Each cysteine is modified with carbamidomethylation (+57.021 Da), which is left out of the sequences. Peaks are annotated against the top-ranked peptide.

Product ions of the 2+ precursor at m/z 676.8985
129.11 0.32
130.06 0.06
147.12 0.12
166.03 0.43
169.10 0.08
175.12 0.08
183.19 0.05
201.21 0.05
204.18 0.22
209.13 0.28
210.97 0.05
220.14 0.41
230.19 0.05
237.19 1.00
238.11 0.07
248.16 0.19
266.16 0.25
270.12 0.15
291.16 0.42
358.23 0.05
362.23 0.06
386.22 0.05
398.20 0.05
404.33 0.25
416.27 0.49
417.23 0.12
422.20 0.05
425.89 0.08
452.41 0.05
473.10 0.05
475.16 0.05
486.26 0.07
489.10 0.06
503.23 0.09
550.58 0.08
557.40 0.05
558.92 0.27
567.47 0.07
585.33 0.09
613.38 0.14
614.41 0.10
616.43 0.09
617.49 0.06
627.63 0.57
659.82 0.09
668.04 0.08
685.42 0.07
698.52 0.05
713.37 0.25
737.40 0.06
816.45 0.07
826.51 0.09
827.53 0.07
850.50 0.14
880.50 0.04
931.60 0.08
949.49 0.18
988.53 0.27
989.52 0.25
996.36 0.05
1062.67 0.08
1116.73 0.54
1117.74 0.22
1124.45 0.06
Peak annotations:
- y(1)-H2O, 129.11
- y(1), 147.12
- y(2), 204.18
- a(2), 209.13
- b(2), 237.19
- y(3), 291.16
- y(7)++, 358.23
- y(4)-H2O, 386.22
- y(4) or b(4)-H2O, 404.33
- b(4), 422.20
- b(8)++, 425.89
- y(5), 503.23
- y(11)++, 558.92
- y(6), 616.43
- y(12)++, 627.63
- precursor-H2O++, 668.04
- y(7)-NH3, 698.52
- b(7), 737.40
- y(8), 816.45
- b(8), 850.50
- b(9), 949.49
- y(10), 988.53
- b(10), 1062.67
- y(11), 1116.73
- y(11) isotope, 1117.74
Proposed peptide: VHKGDTVLVISGK
Probability correct: 99%
Chemical formula: C60H105N17O18
Calculated mass: 1351.7823 Da
Mass error: +0.1 ppm
Bonds covered: 12 of 12
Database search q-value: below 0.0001
Source protein: Large ribosomal subunit protein uL24 (rplX, A0QSG0)
Taxon: Mycolicibacterium smegmatis
Observed mass: 1351.782 Da
Residues the ladder does not order: none

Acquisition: The sample is from Mycolicibacterium smegmatis. Recorded for this sample: material: whole cells; medium: Middlebrook 7H9; time: mid-exponential phase (OD600 0.8); genotype: nagA deletion mutant. The proteins had been digested by trypsin. Spectra from Orbitrap Fusion. Fragment m/z values are accurate only to about 0.5.